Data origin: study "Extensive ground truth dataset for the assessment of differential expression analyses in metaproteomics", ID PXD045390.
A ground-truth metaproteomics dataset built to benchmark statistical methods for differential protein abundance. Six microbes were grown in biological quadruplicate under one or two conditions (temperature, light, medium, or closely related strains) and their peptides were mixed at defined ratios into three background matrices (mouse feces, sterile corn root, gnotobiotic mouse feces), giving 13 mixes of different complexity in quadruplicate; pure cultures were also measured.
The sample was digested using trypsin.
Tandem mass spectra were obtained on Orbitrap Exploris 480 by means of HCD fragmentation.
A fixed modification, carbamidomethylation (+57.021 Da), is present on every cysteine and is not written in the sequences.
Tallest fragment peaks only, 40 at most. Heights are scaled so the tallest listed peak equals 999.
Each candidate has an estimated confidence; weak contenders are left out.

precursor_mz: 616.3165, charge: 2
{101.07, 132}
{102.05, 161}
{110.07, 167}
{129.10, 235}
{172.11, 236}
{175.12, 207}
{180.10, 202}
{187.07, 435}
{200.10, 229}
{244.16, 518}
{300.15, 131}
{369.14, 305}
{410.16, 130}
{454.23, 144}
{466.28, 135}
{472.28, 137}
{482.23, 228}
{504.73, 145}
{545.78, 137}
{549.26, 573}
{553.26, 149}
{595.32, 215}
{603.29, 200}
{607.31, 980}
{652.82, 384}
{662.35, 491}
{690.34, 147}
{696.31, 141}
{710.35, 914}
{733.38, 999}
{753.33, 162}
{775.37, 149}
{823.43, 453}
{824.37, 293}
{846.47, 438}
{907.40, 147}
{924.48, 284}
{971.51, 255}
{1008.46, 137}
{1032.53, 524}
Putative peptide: QAGEIAISTGER
Confidence: almost certain
Next best: nothing close
PTMs: none
Elemental formula: C50H86N16O20
Calculated monoisotopic mass: 1230.6204 Da
Explained intensity: 52%
Cleavages seen: 6 of 11
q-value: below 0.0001
Measured neutral mass: 1230.618 Da
Order not fixed by the main ion series: Q1-A2, G3-E4, S8-E11
Peak labels: 175.12 y1 | 549.26 y5 | 662.35 y6 | 733.38 y7 | 846.47 y8 | 1032.53 y10 | 200.10 b2 | 369.14 b4-NH3 | 482.23 b5-NH3 | 553.26 b6-NH3 | 101.07 a1 | 172.11 a2 | 607.31 precursor-H2O²⁺ | 187.07 int(GE) | 300.15 int(GEI) | 102.05 E immonium